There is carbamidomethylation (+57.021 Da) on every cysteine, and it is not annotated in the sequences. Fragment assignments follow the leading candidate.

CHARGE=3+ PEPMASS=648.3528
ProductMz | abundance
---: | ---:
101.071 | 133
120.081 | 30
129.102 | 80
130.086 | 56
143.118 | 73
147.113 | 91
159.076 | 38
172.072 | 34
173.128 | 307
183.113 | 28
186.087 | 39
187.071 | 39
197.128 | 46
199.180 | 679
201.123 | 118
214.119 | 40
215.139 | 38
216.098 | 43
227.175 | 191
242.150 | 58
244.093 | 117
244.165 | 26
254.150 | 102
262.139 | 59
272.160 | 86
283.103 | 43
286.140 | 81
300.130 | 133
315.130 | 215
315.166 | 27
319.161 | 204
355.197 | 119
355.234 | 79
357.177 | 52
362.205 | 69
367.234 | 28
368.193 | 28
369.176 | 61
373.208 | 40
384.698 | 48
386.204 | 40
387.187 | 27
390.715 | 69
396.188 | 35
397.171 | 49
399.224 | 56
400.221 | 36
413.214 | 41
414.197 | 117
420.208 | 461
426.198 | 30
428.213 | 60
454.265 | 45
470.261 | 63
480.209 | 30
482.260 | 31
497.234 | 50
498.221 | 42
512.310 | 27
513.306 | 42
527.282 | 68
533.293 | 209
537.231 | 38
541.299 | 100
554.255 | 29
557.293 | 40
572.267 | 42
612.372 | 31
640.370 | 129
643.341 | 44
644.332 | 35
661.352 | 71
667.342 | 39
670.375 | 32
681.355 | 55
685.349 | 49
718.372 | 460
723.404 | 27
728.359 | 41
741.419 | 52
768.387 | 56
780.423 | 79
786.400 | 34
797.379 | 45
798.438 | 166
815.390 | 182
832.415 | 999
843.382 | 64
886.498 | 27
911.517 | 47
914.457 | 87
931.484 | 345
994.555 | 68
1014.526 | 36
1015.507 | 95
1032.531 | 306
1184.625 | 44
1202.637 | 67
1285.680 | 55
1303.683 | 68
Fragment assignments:
  147.113 y1+
  262.139 y2+
  319.161 y3+
  420.208 y4+
  533.293 y5+
  661.352 y6+
  718.372 y7+
  832.415 y8+
  931.484 y9+
  1032.531 y10+
  1202.637 y12+
  1303.683 y13+
  227.175 b2+
  355.234 b3+
  470.261 b4+
  541.299 b5+
  640.370 b6+
  741.419 b7+
  798.438 b8+
  911.517 b9+
  129.102 y1-H2O+
  130.086 y1-NH3+
  643.341 y6-H2O+
  815.390 y8-NH3+
  914.457 y9-NH3+
  1014.526 y10-H2O+
  1015.507 y10-NH3+
  1184.625 y12-H2O+
  1285.680 y13-H2O+
  786.400 y16-NH3++
  723.404 b7-H2O+
  780.423 b8-H2O+
  994.555 b10-H2O+
  199.180 a2+
  513.306 a5+
  612.372 a6+
  159.076 int. TG
  172.072 int. NG
  173.128 int. VT-CO
  183.113 int. VT-H2O
  186.087 int. GQ
  187.071 int. DA
  197.128 int. LT-H2O
  201.123 int. VT
  214.119 int. VN
  215.139 int. LT
  216.098 int. QD-CO
  242.150 int. IQ
  244.093 int. QD
  254.150 int. AVT-H2O
  272.160 int. AVT
  286.140 int. DAV
  300.130 int. NGQ
  315.130 int. QDA
  315.166 int. TVN
  357.177 int. IQD
  373.208 int. TGLT
  387.187 int. DAVT
  400.221 int. GQIT
  413.214 int. NGQI
  414.197 int. QDAV
  428.213 int. IQDA
  101.071 imm Q
Best match: LIQDAVTGLTVNGQITGDK (confident, 99%)
Mods: none
Mass error: -0.3 ppm
Cleavages seen: 17 of 18
Observed mass: 1942.037 Da

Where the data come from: Material from Homo sapiens was analysed. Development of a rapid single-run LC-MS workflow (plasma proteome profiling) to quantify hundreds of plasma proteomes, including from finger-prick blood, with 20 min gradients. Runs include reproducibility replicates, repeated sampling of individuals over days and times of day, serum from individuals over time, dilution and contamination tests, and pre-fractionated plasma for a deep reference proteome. The sample: extract: depleted plasma, basic reversed-phase peptide fraction; fraction: 3. The proteins were cleaved with trypsin. These are HCD spectra.